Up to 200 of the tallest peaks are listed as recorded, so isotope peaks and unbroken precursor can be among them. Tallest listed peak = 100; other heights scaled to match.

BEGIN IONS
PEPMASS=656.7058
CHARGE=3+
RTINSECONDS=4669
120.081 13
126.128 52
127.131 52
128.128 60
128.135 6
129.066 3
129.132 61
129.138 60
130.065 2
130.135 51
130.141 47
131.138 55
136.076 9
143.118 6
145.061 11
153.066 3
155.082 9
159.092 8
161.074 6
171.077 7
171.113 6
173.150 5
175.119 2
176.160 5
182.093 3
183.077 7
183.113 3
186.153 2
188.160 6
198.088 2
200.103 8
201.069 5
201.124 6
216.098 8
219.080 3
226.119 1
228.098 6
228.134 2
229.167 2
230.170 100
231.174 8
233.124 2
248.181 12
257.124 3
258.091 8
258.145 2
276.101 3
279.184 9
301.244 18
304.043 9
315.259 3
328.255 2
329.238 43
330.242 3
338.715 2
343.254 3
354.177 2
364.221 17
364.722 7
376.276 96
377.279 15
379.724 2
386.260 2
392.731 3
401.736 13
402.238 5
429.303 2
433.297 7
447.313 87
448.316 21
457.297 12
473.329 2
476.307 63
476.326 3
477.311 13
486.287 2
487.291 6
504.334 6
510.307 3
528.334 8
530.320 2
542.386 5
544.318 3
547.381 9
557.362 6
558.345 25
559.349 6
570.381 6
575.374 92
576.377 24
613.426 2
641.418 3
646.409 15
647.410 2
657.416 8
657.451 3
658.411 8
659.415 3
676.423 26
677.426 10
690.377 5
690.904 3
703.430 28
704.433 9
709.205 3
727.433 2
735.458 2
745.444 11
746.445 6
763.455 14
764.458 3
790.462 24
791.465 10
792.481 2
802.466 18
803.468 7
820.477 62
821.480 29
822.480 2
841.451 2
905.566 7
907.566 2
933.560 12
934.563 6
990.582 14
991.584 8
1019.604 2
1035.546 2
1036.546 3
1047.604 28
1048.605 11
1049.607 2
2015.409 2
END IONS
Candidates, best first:
* [+229.1629]-VFVTSGLGGMSGAQAK[+229.1629] - 99%
Theoretical neutral mass: 1967.0916 Da | Precursor error: +2.0 ppm | Matched intensity: 85% | Backbone bonds with an ion: 14 of 15 | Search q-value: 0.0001 | Taxon: Mus musculus | Order not fixed by the main ion series: A13-Q14
Peak identities: 120.08 = imm(F), 126.13 = reporter, 127.13 = reporter, 128.13 = reporter, 128.14 = reporter, 129.07 = int GA, 129.13 = reporter, 129.14 = reporter, 130.14 = reporter, 130.14 = reporter, 131.14 = reporter, 143.12 = int GL-CO, 145.06 = int SG, 171.11 = int GL, 183.11 = int VT-H2O, 198.09 = int SGA-H2O, 200.10 = int AQ, 201.07 = int MS-H2O, 201.12 = int VT, 216.10 = int SGA, 219.08 = int MS, 228.13 = int GLG, 230.17 = tag ion, 231.17 = tag ion 13C, 257.12 = int GAQ, 258.09 = int GMS-H2O, 258.15 = int SGL, 276.10 = int GMS, 301.24 = a1, 329.24 = b1, 330.24 = b1 13C, 376.28 = y1, 377.28 = y1 13C, 429.30 = y2-H2O, 447.31 = y2, 448.32 = y2 13C, 476.31 = b2, 477.31 = b2 13C, 547.38 = a3, 557.36 = b3-H2O, 558.35 = y3-NH3, 559.35 = y3-NH3 13C, 575.37 = b3, 576.38 = b3 13C, 646.41 = y4, 647.41 = y4 13C, 658.41 = b4-H2O, 659.42 = b4-H2O 13C, 676.42 = b4, 677.43 = b4 13C, 703.43 = y5, 704.43 = y5 13C, 735.46 = a5, 745.44 = b5-H2O, 746.45 = b5-H2O 13C, 763.46 = b5, 764.46 = b5 13C, 790.46 = y6, 791.47 = y6 13C, 792.48 = a6, 802.47 = b6-H2O, 803.47 = b6-H2O 13C, 820.48 = b6, 821.48 = b6 13C, 822.48 = b6 13C2, 905.57 = a7, 933.56 = b7, 934.56 = b7 13C, 990.58 = b8, 991.58 = b8 13C, 1019.60 = a9, 1035.55 = y9, 1047.60 = b9, 1048.61 = b9 13C, 1049.61 = b9 13C2

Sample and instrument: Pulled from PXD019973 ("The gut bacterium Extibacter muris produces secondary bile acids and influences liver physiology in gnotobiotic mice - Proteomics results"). The origin of the sample is Mus musculus. Liver lysed in urea/CHAPS buffer, desalted, TMT-10-plex labelled; nano-UPLC (C18, 150 min gradient) on Q Exactive HF; search against mouse UniProt in ProteomeDiscoverer 2.2. Recorded for this sample: material: liver. The sample was digested using trypsin. The instrument in this experiment was Q Exactive HF.